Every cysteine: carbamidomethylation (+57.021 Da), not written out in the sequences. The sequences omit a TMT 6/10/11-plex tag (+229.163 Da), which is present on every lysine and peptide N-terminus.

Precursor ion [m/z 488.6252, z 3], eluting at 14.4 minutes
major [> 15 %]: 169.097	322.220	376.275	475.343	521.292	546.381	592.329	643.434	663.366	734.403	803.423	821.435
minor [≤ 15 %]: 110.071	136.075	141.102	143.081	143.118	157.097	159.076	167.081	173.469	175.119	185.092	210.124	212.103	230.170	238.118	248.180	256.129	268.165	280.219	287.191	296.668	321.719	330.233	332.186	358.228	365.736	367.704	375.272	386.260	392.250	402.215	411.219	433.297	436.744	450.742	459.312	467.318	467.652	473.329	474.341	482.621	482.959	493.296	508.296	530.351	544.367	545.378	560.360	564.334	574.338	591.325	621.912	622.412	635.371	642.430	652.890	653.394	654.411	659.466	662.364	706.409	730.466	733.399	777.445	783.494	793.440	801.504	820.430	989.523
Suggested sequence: GAYAAASPAVK
Probability correct: 0.99
Modified residues: only the fixed ones | Calculated mass: 1462.8550 Da | Backbone bonds with an ion: 10 of 10 | Source protein: Coenzyme A synthetase-like protein (CTHT_0063670, G0SEG5) | Residues: 107-117 | Measured neutral mass: 1462.854 Da | Order taken from the database: none
Peaks accounted for:
y1	376.28
y2	475.34
y3	546.38
y4	643.43
y4++	322.22
y5	730.47
y5++	365.74
y6	801.50
b1	287.19
b2	358.23
b3	521.29
b4	592.33
b5	663.37
b6	734.40
b7	821.44
b9	989.52
y6-H2O	783.49
y6-H2O++	392.25
b7-H2O	803.42
a2	330.23
a3	493.30
a4	564.33
a5	635.37
a6	706.41
a7	793.44
p-H2O+++	482.62
int PA-CO	141.10
int AA	143.08
int SP-CO	157.10
int AS	159.08
int SP-H2O	167.08
int PA	169.10
int SP	185.09
int ASP-H2O	238.12
int ASP	256.13
int PAV	268.17
immonium Y	136.08
cleaved tag	230.17
p-H2O+++ isotope	482.96

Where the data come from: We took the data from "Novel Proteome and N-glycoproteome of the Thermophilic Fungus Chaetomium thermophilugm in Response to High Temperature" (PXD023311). The origin of the sample is Thermochaetoides thermophila. The sample: strain: CGMCC 3.17990; material: mycelium; medium: CCM medium; time: 3 days growth; temperature: 30, 50 and 55 °C mixed in one TMT set; fraction: 15. The proteins were cleaved with trypsin. Instrument: Q Exactive Plus, HCD.